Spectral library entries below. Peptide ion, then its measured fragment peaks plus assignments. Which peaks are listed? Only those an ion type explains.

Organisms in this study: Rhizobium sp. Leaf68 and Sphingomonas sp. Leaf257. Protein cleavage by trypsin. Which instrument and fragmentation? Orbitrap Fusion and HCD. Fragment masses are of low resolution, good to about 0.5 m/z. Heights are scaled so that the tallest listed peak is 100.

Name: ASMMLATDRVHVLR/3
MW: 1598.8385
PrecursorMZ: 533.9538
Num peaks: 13
131.06 6 a2+
159.04 7 b2+
175.08 9 y1+
272.13 13 b3-H2O+
290.11 5 b3+
387.31 2 y3+
390.25 17 y6++
481.50 2 y12+++
498.50 12 y8++
590.63 100 y10++
656.18 95 y11++
721.75 58 y12++
765.12 22 y13++
Conf.: 99%

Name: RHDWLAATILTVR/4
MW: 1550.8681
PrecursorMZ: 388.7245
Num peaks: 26
129.10 25 a1+
158.13 13 y1-NH3+
159.11 19 imm(W)
175.10 54 y1+
257.17 14 y2-NH3+
274.18 22 y2+
294.19 9 b2+
298.18 36 b4++
354.62 38 b5++
358.30 7 y3-NH3+
375.26 100 y3+
376.30 32 y3+ 13C
409.26 45 b3+
410.24 14 b3+ 13C
425.69 7 b7++
467.49 14 b8-H2O++
470.33 19 y4-H2O+ or y9-H2O++
488.35 76 y4+
489.34 31 y4+ 13C
595.29 48 b4+
601.51 6 y5+
680.43 8 b12-H2O++ or a5+
708.37 36 b5+
779.44 23 b6+
850.48 11 b7+
933.50 13 b8-H2O+
Conf.: 99%

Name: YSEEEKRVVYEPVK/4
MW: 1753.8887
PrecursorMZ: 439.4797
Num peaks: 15
129.11 15 y1-H2O+
130.11 20 y1-NH3+
136.10 100 imm(Y)
147.09 27 y1+
223.06 6 a2+
246.15 4 y2+
251.09 3 b2+
343.25 21 y3+
559.46 11 y9++
620.32 3 b5-H2O+
624.12 9 y10++
635.34 3 y5+
688.53 25 y11++
753.14 6 y12++
904.44 3 b7-H2O+
Conf.: 99%